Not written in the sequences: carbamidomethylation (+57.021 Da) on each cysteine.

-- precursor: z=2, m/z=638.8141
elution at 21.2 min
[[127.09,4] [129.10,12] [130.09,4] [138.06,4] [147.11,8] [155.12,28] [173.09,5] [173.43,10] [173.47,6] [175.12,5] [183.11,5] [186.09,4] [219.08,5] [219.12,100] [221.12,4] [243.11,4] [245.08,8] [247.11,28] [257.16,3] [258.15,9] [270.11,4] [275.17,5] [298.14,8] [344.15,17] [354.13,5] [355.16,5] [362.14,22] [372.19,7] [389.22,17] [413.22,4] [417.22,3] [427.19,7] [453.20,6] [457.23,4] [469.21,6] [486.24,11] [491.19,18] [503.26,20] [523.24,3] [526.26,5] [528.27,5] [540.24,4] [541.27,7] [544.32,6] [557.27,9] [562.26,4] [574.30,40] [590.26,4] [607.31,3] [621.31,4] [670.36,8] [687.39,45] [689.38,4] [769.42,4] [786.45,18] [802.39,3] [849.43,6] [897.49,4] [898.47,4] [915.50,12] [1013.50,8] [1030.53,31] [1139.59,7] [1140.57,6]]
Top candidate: M[+15.9949]VDEVLANNQK, confident
Modified residues: oxidation on M1 | Molecular formula: C52H89N15O20S | Calculated monoisotopic mass: 1275.6129 Da | Error: +0.6 ppm | Matched intensity: 75% | Backbone bonds with an ion: 9 of 10 | Neutral mass: 1275.614 Da
Peak labels: 147.11 y1 +K; 275.17 y2 +Q; 389.22 y3 +N; 503.26 y4 +N; 574.30 y5 +A; 687.39 y6 +L; 786.45 y7 +V; 915.50 y8 +E; 1030.53 y9 +D; 247.11 b2 +M[+15.9949]V; 362.14 b3 +D; 491.19 b4 +E; 590.26 b5 +V; 129.10 y1-H2O; 130.09 y1-NH3; 257.16 y2-H2O; 258.15 y2-NH3; 372.19 y3-NH3; 486.24 y4-NH3; 557.27 y5-NH3; 670.36 y6-NH3; 769.42 y7-NH3; 897.49 y8-H2O; 898.47 y8-NH3; 1013.50 y9-NH3; 183.11 b2-CH4SO; 298.14 b3-CH4SO; 427.19 b4-CH4SO; 526.26 b5-CH4SO; 219.12 a2; 562.26 a5; 186.09 int(AN); 243.11 int(NQ); 245.08 int(DE); 344.15 int(VDE)

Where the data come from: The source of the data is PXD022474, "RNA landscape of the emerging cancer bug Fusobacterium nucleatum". Organism: Fusobacterium nucleatum subsp. nucleatum ATCC 23726. Sample details: strain: ATCC 23726. Proteins were cut into peptides with trypsin. Precursors were fragmented using HCD; instrument: Orbitrap Fusion.